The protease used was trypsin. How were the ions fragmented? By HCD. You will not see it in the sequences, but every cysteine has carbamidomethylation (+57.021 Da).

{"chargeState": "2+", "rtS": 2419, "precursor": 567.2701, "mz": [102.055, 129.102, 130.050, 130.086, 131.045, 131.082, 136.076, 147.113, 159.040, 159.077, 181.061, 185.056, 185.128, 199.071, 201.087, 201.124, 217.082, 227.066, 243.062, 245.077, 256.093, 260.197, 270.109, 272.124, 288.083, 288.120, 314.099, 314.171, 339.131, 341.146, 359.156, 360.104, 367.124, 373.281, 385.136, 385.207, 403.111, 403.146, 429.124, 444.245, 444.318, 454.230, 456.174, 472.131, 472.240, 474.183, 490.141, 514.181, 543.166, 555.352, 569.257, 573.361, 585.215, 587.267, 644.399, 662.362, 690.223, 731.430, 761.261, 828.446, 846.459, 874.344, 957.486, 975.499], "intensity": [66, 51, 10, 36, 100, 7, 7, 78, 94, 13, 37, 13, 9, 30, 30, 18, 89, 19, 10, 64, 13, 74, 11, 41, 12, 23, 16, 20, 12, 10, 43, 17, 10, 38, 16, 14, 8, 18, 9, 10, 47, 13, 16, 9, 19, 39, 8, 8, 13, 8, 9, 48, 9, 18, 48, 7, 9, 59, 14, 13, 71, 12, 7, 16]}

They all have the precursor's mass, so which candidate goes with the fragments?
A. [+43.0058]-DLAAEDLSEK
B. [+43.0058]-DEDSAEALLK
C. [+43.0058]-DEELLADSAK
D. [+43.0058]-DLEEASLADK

Option B: [+43.0058]-DEDSAEALLK.

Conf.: confident
Peak assignments: immonium E at 102.055, y1-H2O+ at 129.102, y1-NH3+ at 130.086, a1+ at 131.045, int SA-CO at 131.082, y1+ at 147.113, b1+ at 159.040, int SA at 159.077, int AL at 185.128, int AE at 201.087, int ED-CO at 217.082, int ED-H2O at 227.066, int ED at 245.077, y2+ at 260.197, int SAE-H2O at 270.109, int AEA at 272.124, b2+ at 288.083, int SAE at 288.120, int EAL at 314.171, int SAEA at 359.156, y3+ at 373.281, int AEAL at 385.207, b3+ at 403.111, int EDSA at 403.146, y4+ at 444.318, b4-H2O+ at 472.131, b4+ at 490.141, b5-H2O+ at 543.166, y5-H2O+ at 555.352, y5+ at 573.361, y6+ at 644.399, b6+ at 690.223, y7+ at 731.430, b7+ at 761.261, y8-H2O+ at 828.446, y8+ at 846.459, b8+ at 874.344, y9-H2O+ at 957.486, y9+ at 975.499